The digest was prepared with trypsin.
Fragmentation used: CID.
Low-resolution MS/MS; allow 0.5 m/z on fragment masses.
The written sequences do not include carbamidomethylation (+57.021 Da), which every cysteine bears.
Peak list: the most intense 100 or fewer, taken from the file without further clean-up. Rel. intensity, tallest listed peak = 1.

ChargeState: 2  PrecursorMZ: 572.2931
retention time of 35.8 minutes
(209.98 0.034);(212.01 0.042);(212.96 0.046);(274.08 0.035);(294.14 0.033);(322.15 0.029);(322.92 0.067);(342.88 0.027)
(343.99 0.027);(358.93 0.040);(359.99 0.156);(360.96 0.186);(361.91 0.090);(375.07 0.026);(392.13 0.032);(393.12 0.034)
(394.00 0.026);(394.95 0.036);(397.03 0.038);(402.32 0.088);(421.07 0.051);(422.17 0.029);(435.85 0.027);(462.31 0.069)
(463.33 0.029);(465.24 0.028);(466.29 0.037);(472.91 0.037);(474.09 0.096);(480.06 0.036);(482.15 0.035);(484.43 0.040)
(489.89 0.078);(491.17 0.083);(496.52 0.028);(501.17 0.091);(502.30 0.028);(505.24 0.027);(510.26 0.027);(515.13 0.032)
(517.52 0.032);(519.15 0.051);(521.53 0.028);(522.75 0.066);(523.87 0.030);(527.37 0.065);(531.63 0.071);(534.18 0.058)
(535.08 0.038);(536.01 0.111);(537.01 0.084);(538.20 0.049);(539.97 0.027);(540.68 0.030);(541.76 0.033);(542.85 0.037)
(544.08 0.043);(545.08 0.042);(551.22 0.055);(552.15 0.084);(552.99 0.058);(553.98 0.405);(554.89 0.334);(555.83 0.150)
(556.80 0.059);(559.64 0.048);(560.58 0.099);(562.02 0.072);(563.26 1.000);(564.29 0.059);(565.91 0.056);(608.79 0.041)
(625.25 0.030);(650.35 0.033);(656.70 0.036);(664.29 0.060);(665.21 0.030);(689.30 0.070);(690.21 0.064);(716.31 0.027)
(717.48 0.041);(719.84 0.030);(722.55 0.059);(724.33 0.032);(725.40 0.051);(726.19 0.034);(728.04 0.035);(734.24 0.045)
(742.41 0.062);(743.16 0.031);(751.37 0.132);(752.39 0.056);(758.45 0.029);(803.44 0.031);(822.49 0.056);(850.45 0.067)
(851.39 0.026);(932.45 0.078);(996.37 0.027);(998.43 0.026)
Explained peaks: 274.08 y2 +VR, 402.32 y3 +Q, 501.17 y4 +V, 664.29 y5 +Y, 751.37 y6 +S, 822.49 y7 +A, 322.15 b3 +GYT, 393.12 b4 +A, 742.41 b7 +SYV, 375.07 b4-H2O, 625.25 b6-H2O, 724.33 b7-H2O, 294.14 a3, 563.26 prec-H2O++, 502.30 y4 isotope, 665.21 y5 isotope, 752.39 y6 isotope
Proposed sequence: GYTASYVQVR
Match probability: 99%
Lower-ranked matches: none
Molecular formula: C51H78N14O16; Theoretical neutral mass: 1142.5720 Da; Explained intensity: 27%; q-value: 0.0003; Precursor neutral mass: 1142.572 Da